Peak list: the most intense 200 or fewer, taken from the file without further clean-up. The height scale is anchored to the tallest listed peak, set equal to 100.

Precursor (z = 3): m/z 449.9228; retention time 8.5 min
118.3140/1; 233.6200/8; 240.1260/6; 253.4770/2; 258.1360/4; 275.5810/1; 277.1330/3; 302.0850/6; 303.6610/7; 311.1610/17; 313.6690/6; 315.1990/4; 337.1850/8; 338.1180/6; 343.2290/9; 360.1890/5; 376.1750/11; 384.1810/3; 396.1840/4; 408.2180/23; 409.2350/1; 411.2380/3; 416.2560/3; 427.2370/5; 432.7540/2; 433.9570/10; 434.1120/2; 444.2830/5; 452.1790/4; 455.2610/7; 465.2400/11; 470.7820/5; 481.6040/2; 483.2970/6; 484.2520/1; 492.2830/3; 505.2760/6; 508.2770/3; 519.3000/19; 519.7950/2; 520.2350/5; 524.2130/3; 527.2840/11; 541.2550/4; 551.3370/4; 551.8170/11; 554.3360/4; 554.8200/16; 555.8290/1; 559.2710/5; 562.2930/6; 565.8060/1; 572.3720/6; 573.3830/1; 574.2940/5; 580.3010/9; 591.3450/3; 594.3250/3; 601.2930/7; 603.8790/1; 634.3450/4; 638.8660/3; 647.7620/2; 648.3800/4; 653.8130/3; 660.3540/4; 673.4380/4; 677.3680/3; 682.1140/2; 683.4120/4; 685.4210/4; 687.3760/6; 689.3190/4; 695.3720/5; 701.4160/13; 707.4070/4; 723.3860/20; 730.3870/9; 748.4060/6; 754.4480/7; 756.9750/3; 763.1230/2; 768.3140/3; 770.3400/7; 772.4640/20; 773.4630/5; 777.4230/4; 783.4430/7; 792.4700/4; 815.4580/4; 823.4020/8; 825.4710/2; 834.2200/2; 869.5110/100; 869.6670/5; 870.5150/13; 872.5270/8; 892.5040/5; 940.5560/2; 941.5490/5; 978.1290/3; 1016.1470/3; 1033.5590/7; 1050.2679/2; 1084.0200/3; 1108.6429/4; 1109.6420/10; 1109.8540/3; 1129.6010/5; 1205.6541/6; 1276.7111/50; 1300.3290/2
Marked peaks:
337.19 int PAAP
343.23 y3
408.22 b5
444.28 y4
470.78 y9²⁺
505.28 int PAAPAP
519.30 y10²⁺
527.28 int PAEKT
554.82 y11²⁺
572.37 y5
594.33 int PAPAEK
638.87 y13²⁺
683.41 y6-H2O
701.42 y6
754.45 y7-H2O
772.46 y7
773.46 y7 13C
869.51 y8
870.52 y8 13C
940.56 y9
1108.64 y11
1276.71 y13
First choice: APAAPAPAEKTPVK
Est. probability: 0.99
Mods: none
Precursor mass error: -6.8 ppm
Explained intensity: 44%
Bond coverage: 10 of 13
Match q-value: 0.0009
Measured neutral mass: 1346.747 Da
Peptide ends: one end was not made by the enzyme

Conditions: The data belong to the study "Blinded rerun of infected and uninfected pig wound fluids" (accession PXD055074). Sample: Sus scrofa domesticus. The sample: material: wound fluid from dressing; time: 24 hours post infection (day 1); extract: endogenous peptides (30 kDa filtrate). Proteolysis was carried out with trypsin. Spectrometer: timsTOF HT.